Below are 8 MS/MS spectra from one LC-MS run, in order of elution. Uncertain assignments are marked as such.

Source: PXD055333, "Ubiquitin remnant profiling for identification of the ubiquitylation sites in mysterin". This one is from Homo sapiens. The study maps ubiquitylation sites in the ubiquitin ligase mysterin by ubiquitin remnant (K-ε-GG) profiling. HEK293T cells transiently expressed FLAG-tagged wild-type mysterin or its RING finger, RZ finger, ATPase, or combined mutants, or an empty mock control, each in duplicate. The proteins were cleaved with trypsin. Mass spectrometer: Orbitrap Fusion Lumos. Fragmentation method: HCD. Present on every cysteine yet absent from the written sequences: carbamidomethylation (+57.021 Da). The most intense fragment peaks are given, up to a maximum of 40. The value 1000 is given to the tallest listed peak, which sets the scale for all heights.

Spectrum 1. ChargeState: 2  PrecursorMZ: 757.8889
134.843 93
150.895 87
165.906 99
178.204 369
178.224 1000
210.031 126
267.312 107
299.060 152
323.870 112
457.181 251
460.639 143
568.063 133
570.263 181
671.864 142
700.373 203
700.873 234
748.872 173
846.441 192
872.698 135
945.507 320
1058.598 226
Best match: DGFHLVK(gg)DKADR
Chance of being right: 50%
Other contenders: DGFHLVKDK(gg)ADR, probability 40%
These differ only in where the modification sits.
Source protein: E3 ubiquitin-protein ligase RNF213 (RNF213, Q63HN8)
Precursor neutral mass: 1513.763 Da
Peak assignments for the leading candidate:
ion	m/z
y7	945.51
b4	457.18
y11(2+) isotope	700.87
y8	1058.60
y11(2+)	700.37
y6	846.44
b5	570.26
y10(2+)	671.86

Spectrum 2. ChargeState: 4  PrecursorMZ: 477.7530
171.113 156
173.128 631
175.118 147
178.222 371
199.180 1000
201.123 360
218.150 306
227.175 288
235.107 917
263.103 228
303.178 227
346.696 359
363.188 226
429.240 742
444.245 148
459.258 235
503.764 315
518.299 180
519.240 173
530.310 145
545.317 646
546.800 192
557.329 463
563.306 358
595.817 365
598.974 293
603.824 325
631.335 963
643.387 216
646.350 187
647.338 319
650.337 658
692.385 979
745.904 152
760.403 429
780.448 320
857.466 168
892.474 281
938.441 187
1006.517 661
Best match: LSSMK(gg)FKDPLKDGEAK
Chance of being right: 50%
Other contenders: LSSMKFK(gg)DPLKDGEAK, probability 40%
These differ only in where the modification sits.
Source protein: V-type proton ATPase catalytic subunit A (ATP6V1A, P38606)
Precursor neutral mass: 1906.983 Da
Peak assignments for the leading candidate:
ion	m/z
b10(2+)	631.34
y8(2+)	429.24
a2	173.13
b2	201.12
y6	647.34
y2	218.15
y15(3+)	598.97
y5	519.24
y8	857.47

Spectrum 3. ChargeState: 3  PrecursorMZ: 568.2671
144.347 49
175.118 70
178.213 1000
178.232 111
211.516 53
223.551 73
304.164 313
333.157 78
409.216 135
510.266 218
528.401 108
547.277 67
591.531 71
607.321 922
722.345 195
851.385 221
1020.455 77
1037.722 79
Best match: FGQYNK(gg)EDPTSFR
Chance of being right: 99%
Modifications: a diglycine remnant of ubiquitin on K6
Share of listed intensity explained: 58%
Source protein: Protein transport protein Sec23B (SEC23B, Q15437)
Precursor neutral mass: 1701.779 Da
Residues the ladder does not order: F1-Q3, Y4-N5, S11-F12
Peak assignments:
ion	m/z
y5	607.32
y5(2+)	304.16
y7	851.39
y4	510.27
y6	722.35
y3	409.22
b3	333.16
y1	175.12
y8(2+)	547.28

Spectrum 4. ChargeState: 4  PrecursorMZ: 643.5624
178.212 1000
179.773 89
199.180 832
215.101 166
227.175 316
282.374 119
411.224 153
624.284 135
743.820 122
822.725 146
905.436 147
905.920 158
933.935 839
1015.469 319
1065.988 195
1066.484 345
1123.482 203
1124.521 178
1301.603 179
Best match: IIVDTYGGWGAHGGGAFSGK(gg)DYTK
Chance of being right: 90%
Modifications: a diglycine remnant of ubiquitin on K20
Share of listed intensity explained: 65%
Precursor neutral mass: 2570.220 Da
Residues the ladder does not order: G8-H12, G13-D21, Y22-K24
Peak assignments:
ion	m/z
y18(2+)	933.94
a2	199.18
y20(2+) isotope	1066.48
y19(2+)	1015.47
b2	227.18
y21(2+)	1123.48
y20(2+)	1065.99
y12	1301.60
internal VD	215.10
y3	411.22
y17(2+)	905.44

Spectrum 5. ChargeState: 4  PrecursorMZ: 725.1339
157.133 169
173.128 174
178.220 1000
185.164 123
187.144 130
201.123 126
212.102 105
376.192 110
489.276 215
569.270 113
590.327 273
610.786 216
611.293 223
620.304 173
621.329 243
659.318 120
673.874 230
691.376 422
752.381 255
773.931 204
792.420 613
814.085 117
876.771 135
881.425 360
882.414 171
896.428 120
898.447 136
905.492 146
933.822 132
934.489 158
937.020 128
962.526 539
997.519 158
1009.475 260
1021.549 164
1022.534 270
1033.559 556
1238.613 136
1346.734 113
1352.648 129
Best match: VAIHEAMEQQTISIAK(gg)AGITTTLNSR
Chance of being right: 99%
Modifications: a diglycine remnant of ubiquitin on K16
Share of listed intensity explained: 59%
Source protein: DNA replication licensing factor MCM5 (MCM5, P33992)
Precursor neutral mass: 2896.506 Da
Residues the ladder does not order: V1-A6, T11-I12, S13-I14, A15-K16, N24-R26
Peak assignments:
ion	m/z
y7	792.42
y10	1033.56
y9	962.53
y6	691.38
b8	881.43
y5	590.33
b9	1009.48
b7	752.38
b6	621.33
y12(2+)	673.87
b11-H2O(2+) isotope	611.29
b11-H2O(2+)	610.79
y4	489.28
y14(2+)	773.93
internal IS-CO	173.13
y8	905.49
internal IS	201.12
b10(2+)	569.27
y12	1346.73
y3	376.19

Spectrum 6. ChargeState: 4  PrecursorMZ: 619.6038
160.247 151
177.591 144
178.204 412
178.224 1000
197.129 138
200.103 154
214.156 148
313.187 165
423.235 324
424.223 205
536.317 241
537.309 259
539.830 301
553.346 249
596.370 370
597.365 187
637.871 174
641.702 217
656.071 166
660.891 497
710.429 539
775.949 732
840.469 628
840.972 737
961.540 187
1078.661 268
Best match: QLAQIK(gg)EMVELPLRHPALFK
Chance of being right: 90%
Modifications: a diglycine remnant of ubiquitin on K6
Share of listed intensity explained: 67%
Source protein: Transitional endoplasmic reticulum ATPase (VCP, P55072)
Precursor neutral mass: 2474.386 Da
Residues the ladder does not order: Q1-A3, Q4-I5, P12-K20
Peak assignments:
ion	m/z
y14(2+) isotope	840.97
y13(2+)	775.95
y14(2+)	840.47
y12(2+)	710.43
y11(2+)	660.89
y10(2+)	596.37
b4-H2O	423.24
y9(2+)	539.83
y9	1078.66
b5-NH3	537.31
b5-H2O	536.32
b4-NH3	424.22
y15(2+)	961.54
b3	313.19
internal AQ	200.10
a2	214.16

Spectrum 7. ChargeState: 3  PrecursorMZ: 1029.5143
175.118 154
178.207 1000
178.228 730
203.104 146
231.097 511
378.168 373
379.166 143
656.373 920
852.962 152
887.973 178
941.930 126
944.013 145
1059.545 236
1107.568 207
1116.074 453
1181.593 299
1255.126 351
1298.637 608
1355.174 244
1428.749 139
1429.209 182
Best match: TEFLSFMNTELAAFTK(gg)NQKDPGVLDR
Chance of being right: 70%
Other contenders: TEFLSFMNTELAAFTKNQK(gg)DPGVLDR, probability 20%
These differ only in where the modification sits.
Source protein: Protein S100-A11 (S100A11, P31949)
Precursor neutral mass: 3085.521 Da
Peak assignments for the leading candidate:
ion	m/z
y6	656.37
y22(2+)	1298.64
b2	231.10
y19(2+)	1116.07
b3	378.17
y21(2+)	1255.13
y20(2+)	1181.59
y23(2+)	1355.17
y19-NH3(2+)	1107.57
y1	175.12
a2	203.10
y16(2+)	944.01

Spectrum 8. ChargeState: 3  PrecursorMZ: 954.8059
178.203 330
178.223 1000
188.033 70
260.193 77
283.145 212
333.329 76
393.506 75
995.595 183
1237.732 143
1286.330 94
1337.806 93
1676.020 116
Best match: YFDSCNGDLDPEIVK(gg)SFLFQLLK
Chance of being right: 60%
Precursor neutral mass: 2861.396 Da
Peak assignments:
ion	m/z
a2	283.15
y8	995.60
y9	1237.73
y2	260.19